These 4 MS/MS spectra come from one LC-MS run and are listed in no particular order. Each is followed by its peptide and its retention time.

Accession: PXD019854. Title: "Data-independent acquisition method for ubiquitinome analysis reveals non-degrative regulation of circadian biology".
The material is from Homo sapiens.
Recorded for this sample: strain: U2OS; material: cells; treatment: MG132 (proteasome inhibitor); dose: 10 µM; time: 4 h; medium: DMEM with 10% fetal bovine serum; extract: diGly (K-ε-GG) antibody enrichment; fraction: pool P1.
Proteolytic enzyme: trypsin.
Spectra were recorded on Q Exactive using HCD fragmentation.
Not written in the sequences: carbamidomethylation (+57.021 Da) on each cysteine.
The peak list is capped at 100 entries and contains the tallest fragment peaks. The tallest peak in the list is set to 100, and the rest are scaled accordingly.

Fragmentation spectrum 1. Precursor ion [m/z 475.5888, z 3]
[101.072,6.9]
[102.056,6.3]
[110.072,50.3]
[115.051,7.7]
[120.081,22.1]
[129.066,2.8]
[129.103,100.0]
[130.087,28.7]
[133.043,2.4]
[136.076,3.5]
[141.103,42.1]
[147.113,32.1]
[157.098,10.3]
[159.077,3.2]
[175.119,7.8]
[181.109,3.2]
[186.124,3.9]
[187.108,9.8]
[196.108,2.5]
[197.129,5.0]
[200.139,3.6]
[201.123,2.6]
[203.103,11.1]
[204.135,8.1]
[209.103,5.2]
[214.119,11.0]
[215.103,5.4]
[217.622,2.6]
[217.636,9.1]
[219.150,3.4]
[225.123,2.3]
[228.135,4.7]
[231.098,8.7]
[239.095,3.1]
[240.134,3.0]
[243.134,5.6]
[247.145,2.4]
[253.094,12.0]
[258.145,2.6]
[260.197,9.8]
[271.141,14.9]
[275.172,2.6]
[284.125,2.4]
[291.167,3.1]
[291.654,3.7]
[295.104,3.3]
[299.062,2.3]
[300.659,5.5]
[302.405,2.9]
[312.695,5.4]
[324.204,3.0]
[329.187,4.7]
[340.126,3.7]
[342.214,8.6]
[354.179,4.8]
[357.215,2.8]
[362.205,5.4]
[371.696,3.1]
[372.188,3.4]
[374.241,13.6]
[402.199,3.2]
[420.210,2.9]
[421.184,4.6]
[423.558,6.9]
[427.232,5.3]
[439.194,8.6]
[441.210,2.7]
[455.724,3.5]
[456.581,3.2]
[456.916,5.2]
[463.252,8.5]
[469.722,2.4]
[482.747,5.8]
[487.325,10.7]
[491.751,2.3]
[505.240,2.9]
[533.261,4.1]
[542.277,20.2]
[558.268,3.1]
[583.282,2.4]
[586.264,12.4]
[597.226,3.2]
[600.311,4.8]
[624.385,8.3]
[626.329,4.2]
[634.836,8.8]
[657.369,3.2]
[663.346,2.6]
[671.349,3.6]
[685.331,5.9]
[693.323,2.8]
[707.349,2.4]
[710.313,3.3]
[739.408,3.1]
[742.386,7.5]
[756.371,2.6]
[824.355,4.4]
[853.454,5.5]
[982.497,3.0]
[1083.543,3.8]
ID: VK[+114.0429]TENDHINLK
Est. probability: 0.99
Fragment ions: 129.103 -> y1-H2O, 110.072 -> immonium H, 147.113 -> y1, 130.087 -> y1-NH3, 542.277 -> y9^2, 374.241 -> y3, 487.325 -> y4, 260.197 -> y2, 342.214 -> b2, 624.385 -> y5, 102.056 -> immonium E, 482.747 -> y8-H2O^2, 853.454 -> y7, 312.695 -> y5^2, 427.232 -> y7^2, 1083.543 -> y9, 739.408 -> y6, 324.204 -> b2-H2O, 982.497 -> y8, 357.215 -> y3-NH3, 663.346 -> y10^2, 469.722 -> b7^2, 583.282 -> b9^2, 491.751 -> y8^2
Eluted at 27.8 min

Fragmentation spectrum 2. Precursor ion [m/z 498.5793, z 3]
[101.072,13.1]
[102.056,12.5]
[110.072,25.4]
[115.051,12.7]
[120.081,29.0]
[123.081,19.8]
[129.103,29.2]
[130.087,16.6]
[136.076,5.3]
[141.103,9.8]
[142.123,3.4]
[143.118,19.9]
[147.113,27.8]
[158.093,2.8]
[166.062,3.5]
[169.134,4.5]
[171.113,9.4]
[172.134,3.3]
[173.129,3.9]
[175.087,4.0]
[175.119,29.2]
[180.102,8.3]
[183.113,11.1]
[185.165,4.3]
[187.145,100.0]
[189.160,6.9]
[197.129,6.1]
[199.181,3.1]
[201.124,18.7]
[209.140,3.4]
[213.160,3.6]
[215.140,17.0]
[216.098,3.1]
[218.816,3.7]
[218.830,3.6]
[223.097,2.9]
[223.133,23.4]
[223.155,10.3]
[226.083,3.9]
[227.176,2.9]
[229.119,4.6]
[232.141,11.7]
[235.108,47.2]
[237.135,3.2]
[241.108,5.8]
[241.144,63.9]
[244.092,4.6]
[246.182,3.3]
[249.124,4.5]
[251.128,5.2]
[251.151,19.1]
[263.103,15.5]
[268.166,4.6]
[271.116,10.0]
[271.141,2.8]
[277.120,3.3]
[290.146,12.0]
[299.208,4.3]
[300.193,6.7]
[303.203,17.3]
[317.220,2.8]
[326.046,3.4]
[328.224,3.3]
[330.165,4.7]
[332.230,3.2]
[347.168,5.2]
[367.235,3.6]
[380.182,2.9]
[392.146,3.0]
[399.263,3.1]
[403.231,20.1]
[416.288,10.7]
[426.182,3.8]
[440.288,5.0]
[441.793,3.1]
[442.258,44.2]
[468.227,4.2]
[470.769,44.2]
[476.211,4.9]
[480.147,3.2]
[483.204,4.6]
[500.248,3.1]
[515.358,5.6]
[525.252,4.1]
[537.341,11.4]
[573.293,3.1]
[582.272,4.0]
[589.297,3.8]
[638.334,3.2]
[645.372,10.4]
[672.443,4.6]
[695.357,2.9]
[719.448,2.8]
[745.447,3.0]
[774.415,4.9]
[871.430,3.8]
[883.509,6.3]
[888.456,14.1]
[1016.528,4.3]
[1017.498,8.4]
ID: TLDFENEK[+114.0429]LDR
Est. probability: 0.99
Fragment ions: 187.145 -> a2, 175.119 -> y1, 120.081 -> immonium F, 403.231 -> y3, 215.140 -> b2, 888.456 -> y6, 102.056 -> immonium E, 290.146 -> y2, 645.372 -> y4, 1017.498 -> y7, 197.129 -> b2-H2O, 774.415 -> y5, 330.165 -> b3, 871.430 -> y6-NH3, 500.248 -> y7-H2O^2, 392.146 -> DFE internal, 158.093 -> y1-NH3
Eluted at 49.4 min

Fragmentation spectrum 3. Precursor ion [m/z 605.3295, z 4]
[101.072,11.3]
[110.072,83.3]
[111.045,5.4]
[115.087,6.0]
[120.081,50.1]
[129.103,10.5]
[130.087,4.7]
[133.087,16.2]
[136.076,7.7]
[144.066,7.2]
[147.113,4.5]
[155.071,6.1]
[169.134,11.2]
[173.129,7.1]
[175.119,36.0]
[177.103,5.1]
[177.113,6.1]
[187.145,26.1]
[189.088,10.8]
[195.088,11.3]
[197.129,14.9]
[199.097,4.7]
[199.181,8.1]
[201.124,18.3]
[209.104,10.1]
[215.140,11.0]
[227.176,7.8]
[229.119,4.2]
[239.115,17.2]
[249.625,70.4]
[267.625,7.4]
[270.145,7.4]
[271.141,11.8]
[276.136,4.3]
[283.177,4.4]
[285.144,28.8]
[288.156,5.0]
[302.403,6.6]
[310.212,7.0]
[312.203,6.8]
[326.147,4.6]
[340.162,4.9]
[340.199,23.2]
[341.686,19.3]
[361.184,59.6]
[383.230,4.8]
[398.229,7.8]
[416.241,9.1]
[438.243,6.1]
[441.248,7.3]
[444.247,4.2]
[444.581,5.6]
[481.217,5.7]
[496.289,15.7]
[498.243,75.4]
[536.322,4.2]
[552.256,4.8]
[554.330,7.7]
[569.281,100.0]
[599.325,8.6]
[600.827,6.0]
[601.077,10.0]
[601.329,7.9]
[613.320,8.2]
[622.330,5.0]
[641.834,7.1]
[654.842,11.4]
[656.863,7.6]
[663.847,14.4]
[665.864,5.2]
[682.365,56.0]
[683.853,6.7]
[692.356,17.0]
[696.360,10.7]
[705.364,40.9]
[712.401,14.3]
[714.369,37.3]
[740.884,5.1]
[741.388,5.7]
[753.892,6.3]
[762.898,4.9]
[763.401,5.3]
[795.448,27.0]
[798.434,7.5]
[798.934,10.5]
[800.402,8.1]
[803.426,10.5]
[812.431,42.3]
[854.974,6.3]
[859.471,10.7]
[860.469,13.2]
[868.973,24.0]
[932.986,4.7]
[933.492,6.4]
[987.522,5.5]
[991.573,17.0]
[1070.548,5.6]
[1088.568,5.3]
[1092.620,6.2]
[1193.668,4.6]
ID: PK[+114.0429]TITGFQTHTTPVLLAHGER
Est. probability: 0.99
Fragment ions: 569.281 -> y5, 110.072 -> immonium H, 498.243 -> y4, 249.625 -> y4^2, 361.184 -> y3, 682.365 -> y6, 120.081 -> immonium F, 812.431 -> b14^2, 705.364 -> b12-H2O^2, 714.369 -> b12^2, 175.119 -> y1, 285.144 -> y5^2, 795.448 -> y7, 187.145 -> TI-CO internal, 868.973 -> b15^2, 340.199 -> b2, 341.686 -> y6^2, 239.115 -> TH internal, 991.573 -> y9, 496.289 -> y9^2, 197.129 -> PV internal, 663.847 -> b11^2, 712.401 -> b6, 654.842 -> b11-H2O^2, 101.072 -> immonium Q, 195.088 -> HG internal, 169.134 -> PV-CO internal, 215.140 -> TI internal, 859.471 -> b7, 803.426 -> b14-H2O^2, 209.104 -> AH internal, 601.077 -> prec-NH3^4, 613.320 -> b10^2, 199.181 -> LL-CO internal, 601.329 -> prec-NH3^4 13C, 398.229 -> y7^2, 227.176 -> LL internal, 554.330 -> b4, 656.863 -> y12-H2O^2, 441.248 -> b3, 310.212 -> PVL internal, 312.203 -> a2, 933.492 -> y17^2 13C, 753.892 -> b13-H2O^2, 1092.620 -> y10, 600.827 -> prec-H2O^4, 481.217 -> y4-NH3, 444.581 -> y12^3 13C, 987.522 -> b8, 763.401 -> b13^2 13C, 1088.568 -> b9, 665.864 -> y12^2, 622.330 -> y17^3, 762.898 -> b13^2, 340.162 -> THT internal, 552.256 -> y5-NH3, 932.986 -> y17^2, 1193.668 -> y11, 276.136 -> y5-H2O^2, 536.322 -> b4-H2O, 444.247 -> y12^3
Eluted at 67.9 min

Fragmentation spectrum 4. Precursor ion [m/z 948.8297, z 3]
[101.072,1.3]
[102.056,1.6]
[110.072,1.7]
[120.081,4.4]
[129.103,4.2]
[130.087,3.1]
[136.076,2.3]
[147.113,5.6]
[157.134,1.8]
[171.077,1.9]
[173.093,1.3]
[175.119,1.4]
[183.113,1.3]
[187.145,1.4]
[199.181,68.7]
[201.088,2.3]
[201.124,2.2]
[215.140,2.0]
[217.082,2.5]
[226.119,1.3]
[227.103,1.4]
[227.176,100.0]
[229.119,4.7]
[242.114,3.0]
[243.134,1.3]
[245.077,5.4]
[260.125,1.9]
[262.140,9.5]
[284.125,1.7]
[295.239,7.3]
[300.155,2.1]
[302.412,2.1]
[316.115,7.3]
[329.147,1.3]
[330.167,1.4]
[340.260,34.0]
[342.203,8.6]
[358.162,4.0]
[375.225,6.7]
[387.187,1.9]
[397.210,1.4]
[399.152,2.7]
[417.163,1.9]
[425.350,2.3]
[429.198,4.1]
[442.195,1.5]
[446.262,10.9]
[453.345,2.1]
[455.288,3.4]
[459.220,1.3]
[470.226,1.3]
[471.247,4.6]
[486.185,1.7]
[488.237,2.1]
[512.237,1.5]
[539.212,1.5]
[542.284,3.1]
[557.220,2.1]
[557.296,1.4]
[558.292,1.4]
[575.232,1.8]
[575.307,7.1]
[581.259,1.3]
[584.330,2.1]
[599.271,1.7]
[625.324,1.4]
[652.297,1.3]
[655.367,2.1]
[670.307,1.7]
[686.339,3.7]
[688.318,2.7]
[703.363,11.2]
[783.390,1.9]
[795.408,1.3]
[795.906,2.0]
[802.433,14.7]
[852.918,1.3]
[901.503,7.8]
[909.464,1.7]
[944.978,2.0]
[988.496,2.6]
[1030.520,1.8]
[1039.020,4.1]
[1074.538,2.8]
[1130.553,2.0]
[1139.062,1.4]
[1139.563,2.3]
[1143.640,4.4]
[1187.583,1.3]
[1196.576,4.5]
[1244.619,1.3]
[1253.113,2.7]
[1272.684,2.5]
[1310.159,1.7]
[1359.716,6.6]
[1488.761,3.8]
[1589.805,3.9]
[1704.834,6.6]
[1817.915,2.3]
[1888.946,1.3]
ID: ILLLDEATSALDTESEK[+114.0429]VVQEALDK
Est. probability: 0.99
Fragment ions: 227.176 -> b2, 199.181 -> a2, 340.260 -> b3, 802.433 -> y7, 703.363 -> y6, 446.262 -> y4, 262.140 -> y2, 342.203 -> LLD internal, 901.503 -> y8, 316.115 -> DEA internal, 575.307 -> y5, 375.225 -> y3, 1704.834 -> y14, 1359.716 -> y11, 147.113 -> y1, 245.077 -> DE internal, 229.119 -> LD internal, 471.247 -> LLDE internal, 1196.576 -> y21^2, 1143.640 -> y9, 129.103 -> y1-H2O, 429.198 -> LDEA internal, 1039.020 -> y18^2, 358.162 -> LDE internal, 1589.805 -> y13, 1488.761 -> y12, 686.339 -> y6-NH3, 455.288 -> LLLD internal, 130.087 -> y1-NH3, 242.114 -> ATS-H2O internal, 1074.538 -> y19^2, 1253.113 -> y22^2, 988.496 -> y17^2, 1272.684 -> y10, 217.082 -> DT internal, 1139.563 -> y20^2 13C, 425.350 -> a4, 1817.915 -> y15, 201.088 -> EA internal, 201.124 -> LD-CO internal, 453.345 -> b4, 300.155 -> ALD internal, 1130.553 -> y20-NH3^2, 795.906 -> y13^2 13C, 944.978 -> y16^2, 417.163 -> DEAT internal, 260.125 -> ATS internal, 387.187 -> SALD internal, 909.464 -> y15^2, 102.056 -> immonium E, 1139.062 -> y20^2, 558.292 -> SEK[+114.0429]V internal, 557.296 -> y5-H2O, 330.167 -> LDT internal, 173.093 -> AT internal, 852.918 -> y14^2, 329.147 -> QEA internal, 459.220 -> SEK[+114.0429] internal, 101.072 -> immonium Q, 795.408 -> y13^2, 1888.946 -> y16
Eluted at 100.5 min